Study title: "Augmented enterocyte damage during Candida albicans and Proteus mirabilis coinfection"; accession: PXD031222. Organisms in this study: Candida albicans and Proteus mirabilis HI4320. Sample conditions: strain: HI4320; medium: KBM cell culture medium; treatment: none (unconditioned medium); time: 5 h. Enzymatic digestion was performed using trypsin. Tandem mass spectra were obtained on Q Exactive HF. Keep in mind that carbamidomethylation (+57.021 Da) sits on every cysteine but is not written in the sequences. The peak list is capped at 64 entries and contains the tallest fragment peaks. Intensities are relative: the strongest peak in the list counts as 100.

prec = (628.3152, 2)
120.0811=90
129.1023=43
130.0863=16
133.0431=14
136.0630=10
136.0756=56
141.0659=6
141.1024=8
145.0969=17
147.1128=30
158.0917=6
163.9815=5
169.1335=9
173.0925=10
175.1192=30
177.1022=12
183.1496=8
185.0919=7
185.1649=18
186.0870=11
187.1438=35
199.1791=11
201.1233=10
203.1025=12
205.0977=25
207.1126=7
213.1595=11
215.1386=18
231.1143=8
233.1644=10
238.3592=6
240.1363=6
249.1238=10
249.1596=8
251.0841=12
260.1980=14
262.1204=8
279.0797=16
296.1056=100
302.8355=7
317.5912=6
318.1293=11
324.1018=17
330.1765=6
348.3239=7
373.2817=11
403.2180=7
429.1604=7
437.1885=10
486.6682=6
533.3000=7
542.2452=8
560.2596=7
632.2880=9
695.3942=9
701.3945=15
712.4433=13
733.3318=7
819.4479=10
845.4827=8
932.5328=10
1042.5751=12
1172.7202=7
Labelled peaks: 129.1023 = y1-H2O | 130.0863 = y1-NH3 | 133.0431 = a1 | 136.0756 = immonium Y | 147.1128 = y1 | 260.1980 = y2 | 296.1056 = a2 | 318.1293 = int TTD | 324.1018 = b2 | 373.2817 = y3 | 437.1885 = b3 | 819.4479 = y7 | 932.5328 = y8
Best hit: CYLETTDILK, probability 99%
PTMs: only the fixed ones; Chemical formula: C55H90N12O19S; Theoretical neutral mass: 1254.6166 Da; Intensity explained: 36%; Backbone bonds with an ion: 5 of 9; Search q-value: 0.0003; Protein match: Acetyltransferase (PMI3461, B4F2M8); Position in protein: 126-135; Taxon: Proteus mirabilis; Neutral mass: 1254.616 Da; Residues whose order the peaks leave open: C1-Y2, E4-D7